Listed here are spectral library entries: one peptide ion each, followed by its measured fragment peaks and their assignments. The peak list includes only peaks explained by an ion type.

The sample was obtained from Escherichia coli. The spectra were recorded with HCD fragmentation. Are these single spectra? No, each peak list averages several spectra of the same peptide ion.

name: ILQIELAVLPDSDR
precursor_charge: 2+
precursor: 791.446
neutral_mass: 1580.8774
mass: [158.093,175.119,199.181,227.176,314.172,355.235,377.180,589.259,702.344,801.414,872.449,985.538,1114.579,1227.669]
int: [19.84,100.00,37.04,26.07,16.38,28.78,31.37,31.62,25.76,24.38,36.18,29.20,30.54,18.44]
assignment: ["y1-NH3","y1","a2","b2","internal ELA","b3","y3","y5","y6","y7","y8","y9","y10","y11"]
Confidence in the match: very high, 99%